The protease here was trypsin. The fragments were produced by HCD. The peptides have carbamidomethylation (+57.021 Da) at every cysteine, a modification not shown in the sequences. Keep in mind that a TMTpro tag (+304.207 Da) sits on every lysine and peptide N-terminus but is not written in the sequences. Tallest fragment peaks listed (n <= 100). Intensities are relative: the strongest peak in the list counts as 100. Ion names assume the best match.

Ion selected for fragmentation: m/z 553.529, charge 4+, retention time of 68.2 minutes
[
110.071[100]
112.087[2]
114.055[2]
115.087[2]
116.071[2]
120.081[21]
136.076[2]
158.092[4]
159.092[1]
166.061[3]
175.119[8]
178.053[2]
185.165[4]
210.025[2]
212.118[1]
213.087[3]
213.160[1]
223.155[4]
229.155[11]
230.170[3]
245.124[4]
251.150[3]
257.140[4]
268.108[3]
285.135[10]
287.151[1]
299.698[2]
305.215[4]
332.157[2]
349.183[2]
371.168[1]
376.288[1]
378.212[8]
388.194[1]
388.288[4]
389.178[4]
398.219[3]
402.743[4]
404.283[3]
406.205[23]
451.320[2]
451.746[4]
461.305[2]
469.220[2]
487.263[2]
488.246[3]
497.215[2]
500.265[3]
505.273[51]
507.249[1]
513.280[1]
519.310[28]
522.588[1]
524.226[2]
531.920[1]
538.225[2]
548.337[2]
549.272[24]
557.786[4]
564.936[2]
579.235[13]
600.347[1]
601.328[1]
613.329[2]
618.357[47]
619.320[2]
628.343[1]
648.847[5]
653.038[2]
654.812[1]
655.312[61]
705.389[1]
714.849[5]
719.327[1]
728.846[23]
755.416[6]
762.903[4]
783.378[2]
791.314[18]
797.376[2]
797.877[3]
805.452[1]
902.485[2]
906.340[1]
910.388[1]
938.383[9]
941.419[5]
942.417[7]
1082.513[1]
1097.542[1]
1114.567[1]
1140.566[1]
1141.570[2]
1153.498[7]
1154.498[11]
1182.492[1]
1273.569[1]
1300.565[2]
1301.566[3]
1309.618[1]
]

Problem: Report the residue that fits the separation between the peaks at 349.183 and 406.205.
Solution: The two peaks differ by 57.022; this matches glycine (G), residue mass 57.021.

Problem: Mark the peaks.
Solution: 110.071 (imm(H)); 112.087 (imm(R-NH3)); 120.081 (imm(F)); 158.092 (y1-NH3); 175.119 (y1); 185.165 (internal LV-CO); 213.087 (internal DP); 213.160 (internal LV); 223.155 (internal HL-CO); 245.124 (y2-NH3); 251.150 (internal HL); 257.140 (internal FH-CO); 285.135 (internal FH); 305.215 (tag ion); 332.157 (y3-NH3); 349.183 (y3); 376.288 (a1); 378.212 (y7²⁺); 388.194 (y4-H2O); 389.178 (y4-NH3); 398.219 (internal FHL); 404.283 (b1); 406.205 (y4); 451.746 (y8²⁺); 487.263 (y5-H2O); 488.246 (y5-NH3); 497.215 (internal PDFH); 505.273 (y5); 519.310 (b2); 531.920 (b10³⁺); 549.272 (b6²⁺); 557.786 (y10²⁺); 564.936 (y14³⁺); 579.235 (internal DFRC); 600.347 (y6-H2O); 601.328 (y6-NH3); 618.357 (y6); 655.312 (b8²⁺); 728.846 (b9²⁺); 755.416 (y7); 797.376 (b10²⁺); 797.877 (b10²⁺ 13C); 805.452 (b4-NH3); 902.485 (y8); 1097.542 (b6); 1114.567 (y10); 1309.618 (b8)

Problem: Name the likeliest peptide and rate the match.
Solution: VDFRCDPDFHLVGSSR
Probability: 99%
Lower-ranked matches: n/a

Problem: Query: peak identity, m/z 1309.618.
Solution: Peak m/z 1309.618 -> b8: the first 8 residues (VDFRCDPD), charge 1+.

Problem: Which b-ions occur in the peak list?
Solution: b1, b2, b6, b8, b9 and b10.

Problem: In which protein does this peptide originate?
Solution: Gamma-aminobutyric acid type B receptor subunit 1 (Gabbr1, Q9WV18, Mus musculus), residues 126 to 141.

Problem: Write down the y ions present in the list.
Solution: y1, y3, y4, y5, y6, y7, y8, y10 and y14.